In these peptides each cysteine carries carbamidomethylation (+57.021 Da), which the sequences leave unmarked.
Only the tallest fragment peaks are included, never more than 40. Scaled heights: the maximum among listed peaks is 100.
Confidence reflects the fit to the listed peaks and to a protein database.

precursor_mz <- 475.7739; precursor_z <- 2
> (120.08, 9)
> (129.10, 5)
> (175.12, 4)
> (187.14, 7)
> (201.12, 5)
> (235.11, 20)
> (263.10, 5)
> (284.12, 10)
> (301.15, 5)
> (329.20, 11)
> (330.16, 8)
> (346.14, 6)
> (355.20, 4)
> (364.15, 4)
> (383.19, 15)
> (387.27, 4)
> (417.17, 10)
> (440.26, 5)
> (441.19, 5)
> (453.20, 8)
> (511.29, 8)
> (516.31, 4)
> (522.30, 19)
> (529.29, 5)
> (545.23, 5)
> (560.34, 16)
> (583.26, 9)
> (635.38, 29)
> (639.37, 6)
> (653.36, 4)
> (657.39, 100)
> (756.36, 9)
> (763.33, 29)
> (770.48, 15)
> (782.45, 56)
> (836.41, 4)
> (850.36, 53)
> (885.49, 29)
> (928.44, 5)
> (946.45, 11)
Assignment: APFITVFR [99%]
PTMs: none
Monoisotopic mass: 949.5385 Da
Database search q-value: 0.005
Precursor neutral mass: 949.533 Da
Marked peaks: y_6 782.45 | y_5 635.38 | y_4 522.30 | Imm-F 120.08 | y_7++ 440.26 | y_1 175.12

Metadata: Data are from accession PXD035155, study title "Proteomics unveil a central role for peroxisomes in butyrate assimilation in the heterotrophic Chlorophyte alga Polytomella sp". The specimen is from Polytomella sp. SAG 198.80. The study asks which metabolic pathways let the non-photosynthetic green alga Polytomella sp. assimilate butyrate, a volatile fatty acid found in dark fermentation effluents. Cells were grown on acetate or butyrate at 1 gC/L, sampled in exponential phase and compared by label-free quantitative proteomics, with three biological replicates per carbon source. Recorded for this sample: strain: SAG 198.80; material: cells; medium: HAP medium with acetate (1 gC/L); time: exponential growth phase. The protease used was trypsin. MS/MS acquired on Q Exactive HF.